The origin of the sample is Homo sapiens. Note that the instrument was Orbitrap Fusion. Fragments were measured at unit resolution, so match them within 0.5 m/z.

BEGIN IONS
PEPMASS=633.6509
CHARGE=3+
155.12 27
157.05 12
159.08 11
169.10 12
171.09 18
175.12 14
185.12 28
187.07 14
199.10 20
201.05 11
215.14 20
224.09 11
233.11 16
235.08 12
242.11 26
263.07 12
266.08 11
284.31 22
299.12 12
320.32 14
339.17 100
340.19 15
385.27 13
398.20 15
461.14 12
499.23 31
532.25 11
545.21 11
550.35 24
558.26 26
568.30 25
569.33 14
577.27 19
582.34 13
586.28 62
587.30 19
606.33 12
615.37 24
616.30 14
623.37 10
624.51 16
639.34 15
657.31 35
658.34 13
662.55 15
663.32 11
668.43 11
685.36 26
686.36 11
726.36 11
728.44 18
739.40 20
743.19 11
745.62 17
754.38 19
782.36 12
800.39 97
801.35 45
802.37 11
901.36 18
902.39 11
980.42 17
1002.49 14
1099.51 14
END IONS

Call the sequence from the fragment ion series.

The neutral mass of the precursor (m/z 633.6509, 3+) is 1897.931 Da.

y series from the C-terminal end, starting value H2O + H+ (19.018):
y? 155.12: +136.10 = residues not identified by this step
y? 242.11: +86.99 = S
y? 339.17: +97.06 = P
y? 639.34: +300.17 = a gap (could be H + Y, or N + W, in either order)
y? 754.38: +115.04 = D
y? 901.36: +146.98 = F
y? 1002.49: +101.13 = T
y? 1099.51: +97.02 = P
Between the last y ion and the whole peptide (MH+): 799.43 = residues not identified by this step

From a start of one proton (1.007), the b ions read from the N-terminal end:
b? 385.27: +384.26 = residues not identified by this step
b? 499.23: +113.96 = N
b? 586.28: +87.05 = S
b? 685.36: +99.08 = V
b? 800.39: +115.03 = D

Sequence with mass gaps: [384.26 Da]NSVDPTFD[300.17 Da]PS[136.10 Da].

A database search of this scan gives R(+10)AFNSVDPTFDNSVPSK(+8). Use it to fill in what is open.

The gap of 384.26 is R(+10)AF, calculated 384.215.
The gap of 300.17 is NSV, calculated 300.143.
The gap of 136.10 is K(+8), calculated 136.109.
Total: 1897.929 Da calculated, 1897.931 Da from the precursor.

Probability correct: 0.99
Fragment ions: 155.12 (y1), 242.11 (y2), 339.17 (y3), 639.34 (y6), 320.32 (y6^2), 754.38 (y7), 901.36 (y8), 1002.49 (y9), 1099.51 (y10), 550.35 (y10^2), 657.31 (y12^2), 385.27 (b3), 499.23 (b4), 586.28 (b5), 685.36 (b6), 800.39 (b7), 224.09 (y2-H2O), 568.30 (b5-H2O), 782.36 (b7-H2O), 980.42 (b9-H2O), 558.26 (a5), 587.30 (b5 13C), 686.36 (b6 13C), 801.35 (b7 13C), 902.39 (y8 13C)